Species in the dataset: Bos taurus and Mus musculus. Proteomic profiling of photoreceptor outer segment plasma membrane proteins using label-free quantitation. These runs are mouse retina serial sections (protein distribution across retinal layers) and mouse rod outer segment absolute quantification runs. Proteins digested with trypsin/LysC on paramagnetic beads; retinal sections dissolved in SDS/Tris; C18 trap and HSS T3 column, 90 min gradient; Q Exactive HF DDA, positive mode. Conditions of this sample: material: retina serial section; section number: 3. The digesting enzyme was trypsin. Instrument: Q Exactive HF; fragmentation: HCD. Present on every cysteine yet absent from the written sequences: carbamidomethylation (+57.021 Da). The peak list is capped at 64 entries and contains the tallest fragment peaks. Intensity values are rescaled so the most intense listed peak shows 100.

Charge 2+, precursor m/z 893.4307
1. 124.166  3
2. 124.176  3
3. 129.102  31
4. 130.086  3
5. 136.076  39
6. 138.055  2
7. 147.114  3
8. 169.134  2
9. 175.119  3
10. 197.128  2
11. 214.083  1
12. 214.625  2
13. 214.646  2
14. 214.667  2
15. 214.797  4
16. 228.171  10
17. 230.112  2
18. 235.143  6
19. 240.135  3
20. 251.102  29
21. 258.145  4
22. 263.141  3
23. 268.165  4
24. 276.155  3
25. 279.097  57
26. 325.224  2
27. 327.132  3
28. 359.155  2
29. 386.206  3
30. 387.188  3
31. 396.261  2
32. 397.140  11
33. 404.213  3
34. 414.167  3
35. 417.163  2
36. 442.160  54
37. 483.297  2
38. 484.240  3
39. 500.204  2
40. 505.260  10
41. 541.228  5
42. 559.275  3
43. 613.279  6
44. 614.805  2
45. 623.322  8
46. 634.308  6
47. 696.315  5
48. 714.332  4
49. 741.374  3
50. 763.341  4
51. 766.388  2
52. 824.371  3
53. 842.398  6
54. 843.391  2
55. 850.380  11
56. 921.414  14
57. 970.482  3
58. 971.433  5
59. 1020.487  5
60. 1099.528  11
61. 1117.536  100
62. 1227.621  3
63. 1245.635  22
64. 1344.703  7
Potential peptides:
1. DYYVKPVASEETQEK - 99%
Chemical formula: C79H120N18O29; Monoisotopic mass: 1784.8469 Da; Error: -0.0 ppm; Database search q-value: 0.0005; Protein match: S-arrestin (Sag, P20443); Protein's organism: Mus musculus; Cleavage: one end was not made by the enzyme; Residues the ladder does not order: D1-Y2
Labelled peaks:
| m/z | ion |
|---|---|
| 129.102 | y1-18 |
| 130.086 | y1-17 |
| 136.076 | imm. Y |
| 147.114 | y1 |
| 169.134 | internal-PV-28 |
| 197.128 | internal-PV |
| 228.171 | internal-VK |
| 230.112 | internal-TQ |
| 235.143 | internal-YV-28 |
| 251.102 | a2 |
| 258.145 | y2-18 |
| 263.141 | internal-YV |
| 268.165 | internal-PVA |
| 276.155 | y2 |
| 279.097 | b2 |
| 325.224 | internal-VKP |
| 327.132 | internal-YY |
| 359.155 | internal-ETQ |
| 386.206 | y3-18 |
| 387.188 | y3-17 |
| 396.261 | internal-KPVA |
| 404.213 | y3 |
| 414.167 | a3 |
| 417.163 | internal-ASEE |
| 442.160 | b3 |
| 484.240 | internal-PVASE |
| 505.260 | y4 |
| 541.228 | b4 |
| 559.275 | y10^2+ |
| 613.279 | internal-PVASEE |
| 614.805 | y11-17^2+ |
| 623.322 | y11^2+ |
| 634.308 | y5 |
| 763.341 | y6 |
| 766.388 | b6 |
| 850.380 | y7 |
| 921.414 | y8 |
| 1020.487 | y9 |
| 1099.528 | y10-18 |
| 1117.536 | y10 |
| 1227.621 | y11-18 |
| 1245.635 | y11 |
| 1344.703 | y12 |